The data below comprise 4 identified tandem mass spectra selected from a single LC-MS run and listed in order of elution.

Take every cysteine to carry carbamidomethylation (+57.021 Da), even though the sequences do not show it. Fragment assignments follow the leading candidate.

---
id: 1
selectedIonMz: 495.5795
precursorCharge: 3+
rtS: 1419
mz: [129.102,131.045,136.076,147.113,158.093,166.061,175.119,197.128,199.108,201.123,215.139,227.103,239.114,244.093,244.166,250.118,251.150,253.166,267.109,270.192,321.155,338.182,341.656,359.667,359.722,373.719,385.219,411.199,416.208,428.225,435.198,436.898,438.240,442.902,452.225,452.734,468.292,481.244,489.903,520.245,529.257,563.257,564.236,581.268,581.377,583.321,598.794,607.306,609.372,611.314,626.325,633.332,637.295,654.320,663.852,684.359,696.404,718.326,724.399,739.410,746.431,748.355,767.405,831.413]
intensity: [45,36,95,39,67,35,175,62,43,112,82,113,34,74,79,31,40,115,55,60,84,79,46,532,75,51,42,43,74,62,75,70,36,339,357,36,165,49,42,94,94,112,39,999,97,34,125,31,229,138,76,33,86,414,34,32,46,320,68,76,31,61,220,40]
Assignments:
m/z 175.119: y1
m/z 338.182: y2
m/z 452.225: y3
m/z 581.268: y4
m/z 718.326: y5
m/z 359.667: y5(2+)
m/z 831.413: y6
m/z 416.208: y6(2+)
m/z 529.257: y8(2+)
m/z 607.306: y9(2+)
m/z 663.852: y10(2+)
m/z 442.902: y10(3+)
m/z 428.225: b3
m/z 654.320: b5
m/z 767.405: b6
m/z 452.734: b7(2+)
m/z 158.093: y1-NH3
m/z 321.155: y2-NH3
m/z 435.198: y3-NH3
m/z 563.257: y4-H2O
m/z 564.236: y4-NH3
m/z 598.794: y9-NH3(2+)
m/z 411.199: b3-NH3
m/z 637.295: b5-NH3
m/z 131.045: a1
m/z 626.325: a5
m/z 739.410: a6
m/z 489.903: precursor-NH3(3+)
m/z 199.108: internal PE-CO
m/z 227.103: internal PE
m/z 239.114: internal HE-CO
m/z 244.093: internal EN
m/z 251.150: internal IH
m/z 267.109: internal HE
m/z 270.192: internal IR
m/z 136.076: imm Y
Best hit: (carb)-DIRPEIHENYR (prob. 0.99)
Modified residues: carbamylation on the N-terminus; Source protein: V-type proton ATPase subunit G 1 (ATP6V1G1, O75348); Position in protein: 105-115; Taxon: Homo sapiens

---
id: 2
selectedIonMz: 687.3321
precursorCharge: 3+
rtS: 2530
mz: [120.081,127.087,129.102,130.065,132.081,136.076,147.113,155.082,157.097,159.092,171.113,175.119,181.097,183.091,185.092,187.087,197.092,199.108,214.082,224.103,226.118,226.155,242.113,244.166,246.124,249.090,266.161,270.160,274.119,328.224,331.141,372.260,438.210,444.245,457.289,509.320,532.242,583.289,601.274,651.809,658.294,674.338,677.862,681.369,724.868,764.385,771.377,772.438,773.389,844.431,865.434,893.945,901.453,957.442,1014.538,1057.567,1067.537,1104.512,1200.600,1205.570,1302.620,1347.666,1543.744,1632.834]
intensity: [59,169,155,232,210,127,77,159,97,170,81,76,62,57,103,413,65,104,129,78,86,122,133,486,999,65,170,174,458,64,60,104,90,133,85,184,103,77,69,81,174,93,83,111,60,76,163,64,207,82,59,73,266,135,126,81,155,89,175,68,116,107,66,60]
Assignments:
m/z 147.113: y1
m/z 244.166: y2
m/z 372.260: y3
m/z 509.320: y4
m/z 681.369: y6
m/z 844.431: y7
m/z 901.453: y8
m/z 1014.538: y9
m/z 1200.600: y11
m/z 1347.666: y12
m/z 674.338: y12(2+)
m/z 724.868: y13(2+)
m/z 773.389: y14(2+)
m/z 865.434: y16(2+)
m/z 893.945: y17(2+)
m/z 274.119: b2
m/z 331.141: b3
m/z 957.442: b18(2+)
m/z 129.102: y1-H2O
m/z 226.155: y2-H2O
m/z 764.385: y14-H2O(2+)
m/z 246.124: a2
m/z 127.087: internal GP-CO
m/z 155.082: internal GP
m/z 157.097: internal PS-CO
m/z 171.113: internal LG
m/z 181.097: internal PT-H2O
m/z 185.092: internal PS
m/z 199.108: internal PT
m/z 224.103: internal GPS-H2O
m/z 242.113: internal GPS
m/z 266.161: internal HK
m/z 438.210: internal GDHK
m/z 532.242: internal PTFGE
m/z 120.081: imm F
m/z 136.076: imm Y
m/z 159.092: imm W
Best hit: SWGPSPTFGELGYGDHKPK (prob. 0.99)
Modified residues: none; Source protein: Protein RCC2 (RCC2, Q9P258); Position in protein: 452-470; Taxon: Homo sapiens

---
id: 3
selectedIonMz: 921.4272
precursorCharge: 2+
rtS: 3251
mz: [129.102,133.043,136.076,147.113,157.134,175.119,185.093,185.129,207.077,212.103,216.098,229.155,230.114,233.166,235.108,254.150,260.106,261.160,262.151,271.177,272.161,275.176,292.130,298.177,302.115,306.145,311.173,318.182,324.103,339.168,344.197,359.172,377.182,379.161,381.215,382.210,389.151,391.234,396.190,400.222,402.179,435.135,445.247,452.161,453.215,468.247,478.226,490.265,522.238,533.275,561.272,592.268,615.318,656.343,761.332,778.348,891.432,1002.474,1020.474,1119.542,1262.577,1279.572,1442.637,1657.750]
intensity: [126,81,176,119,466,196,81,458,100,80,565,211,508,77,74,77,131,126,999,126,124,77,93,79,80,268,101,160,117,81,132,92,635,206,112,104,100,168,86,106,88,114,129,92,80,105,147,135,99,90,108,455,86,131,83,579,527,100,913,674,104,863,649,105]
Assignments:
m/z 175.119: y1
m/z 262.151: y2
m/z 377.182: y3
m/z 478.226: y4
m/z 592.268: y5
m/z 778.348: y6
m/z 891.432: y7
m/z 1020.474: y8
m/z 1119.542: y9
m/z 1279.572: y10
m/z 1442.637: y11
m/z 185.129: b2
m/z 272.161: b3
m/z 400.222: b4
m/z 359.172: y3-H2O
m/z 254.150: b3-H2O
m/z 382.210: b4-H2O
m/z 157.134: a2
m/z 216.098: internal SQ
m/z 260.106: internal CV
m/z 292.130: internal QY
m/z 324.103: internal YC
m/z 379.161: internal SQY
m/z 389.151: internal CVE
m/z 402.179: internal WNT
m/z 452.161: internal QYC
m/z 133.043: imm C(cam)
m/z 136.076: imm Y
Best hit: ALSQYCVELWNTDSR (prob. 0.99)
Modified residues: only the fixed ones; Source protein: Apoptotic protease-activating factor 1 (APAF1, O14727); Position in protein: 858-872; Taxon: Homo sapiens

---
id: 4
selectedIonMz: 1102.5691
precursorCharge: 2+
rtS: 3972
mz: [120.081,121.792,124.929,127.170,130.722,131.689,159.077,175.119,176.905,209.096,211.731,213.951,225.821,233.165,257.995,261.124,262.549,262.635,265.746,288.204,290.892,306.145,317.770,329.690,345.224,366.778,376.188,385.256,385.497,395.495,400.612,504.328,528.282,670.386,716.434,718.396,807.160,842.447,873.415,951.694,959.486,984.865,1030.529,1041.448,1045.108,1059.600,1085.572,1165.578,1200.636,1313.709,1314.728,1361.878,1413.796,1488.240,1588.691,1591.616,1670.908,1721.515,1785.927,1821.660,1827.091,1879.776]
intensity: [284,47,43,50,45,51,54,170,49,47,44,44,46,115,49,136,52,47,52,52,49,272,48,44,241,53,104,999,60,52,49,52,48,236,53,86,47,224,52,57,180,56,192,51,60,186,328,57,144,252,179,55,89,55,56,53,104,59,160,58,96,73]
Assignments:
m/z 175.119: y1
m/z 288.204: y2
m/z 385.256: y3
m/z 670.386: y6
m/z 959.486: y9
m/z 1030.529: y10
m/z 1200.636: y12
m/z 1313.709: y13
m/z 159.077: b2
m/z 306.145: b3
m/z 873.415: b10-H2O
m/z 1085.572: b12-H2O
m/z 376.188: internal FID
m/z 120.081: imm F
Best hit: SAFIDGGGSVLVAASSDIGDPLR (prob. 0.99)
Modified residues: none; Source protein: Dolichyl-diphosphooligosaccharide--protein glycosyltransferase 48 kDa subunit (DDOST, P39656); Position in protein: 117-139; Taxon: Homo sapiens

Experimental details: Species sampled: Homo sapiens. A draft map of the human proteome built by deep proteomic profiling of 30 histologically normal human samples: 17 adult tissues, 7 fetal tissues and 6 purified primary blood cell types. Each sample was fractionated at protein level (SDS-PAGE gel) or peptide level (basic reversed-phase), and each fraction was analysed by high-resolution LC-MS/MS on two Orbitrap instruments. Sample conditions: clinical group: histologically normal; time: adult; material: monocytes; extract: basic reversed-phase peptide fractionation; method: basic reversed-phase fractionation, LTQ Orbitrap Elite; fraction: 26. The peptide ions were fragmented by HCD.